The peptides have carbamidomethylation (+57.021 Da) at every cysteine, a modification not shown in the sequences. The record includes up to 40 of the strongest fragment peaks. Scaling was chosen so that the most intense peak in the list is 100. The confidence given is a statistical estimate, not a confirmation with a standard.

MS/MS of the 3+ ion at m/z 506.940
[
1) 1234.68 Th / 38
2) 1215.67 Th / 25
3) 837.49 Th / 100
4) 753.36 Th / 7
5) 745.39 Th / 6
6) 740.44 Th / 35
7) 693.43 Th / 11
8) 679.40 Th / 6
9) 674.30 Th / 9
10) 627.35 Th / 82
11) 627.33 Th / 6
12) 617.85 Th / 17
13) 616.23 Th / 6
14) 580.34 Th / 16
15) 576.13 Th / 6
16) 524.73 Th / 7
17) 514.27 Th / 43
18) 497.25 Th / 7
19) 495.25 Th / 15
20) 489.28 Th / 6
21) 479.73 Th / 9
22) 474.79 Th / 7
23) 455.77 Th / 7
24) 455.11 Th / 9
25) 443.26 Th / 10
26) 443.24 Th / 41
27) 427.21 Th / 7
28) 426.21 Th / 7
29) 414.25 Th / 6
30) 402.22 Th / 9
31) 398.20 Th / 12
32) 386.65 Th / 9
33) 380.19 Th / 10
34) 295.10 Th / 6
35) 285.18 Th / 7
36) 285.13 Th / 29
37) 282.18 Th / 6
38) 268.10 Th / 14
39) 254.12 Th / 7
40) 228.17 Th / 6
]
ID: FHPGDKPILAPGNR
Confidence: 90%
Modified residues: none
Monoisotopic mass: 1517.8103 Da
Matched intensity: 64%
Bonds covered: 6 of 13
Ion assignments:
837.49,y8+
627.35,y6+
514.27,y5+
443.24,y4+
1234.68,y12+
740.44,y7+
285.13,b2+
617.85,y12++
495.25,int. PGDKP
398.20,int. PGDK
426.21,y4-NH3+
282.18,int. LAP

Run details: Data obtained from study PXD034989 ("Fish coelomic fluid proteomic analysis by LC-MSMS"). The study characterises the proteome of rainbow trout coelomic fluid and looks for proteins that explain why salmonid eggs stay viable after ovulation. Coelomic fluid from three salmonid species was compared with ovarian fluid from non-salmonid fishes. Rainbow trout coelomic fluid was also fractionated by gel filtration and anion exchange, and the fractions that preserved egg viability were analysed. Digestion enzyme: trypsin. Spectrometer: timsTOF Pro.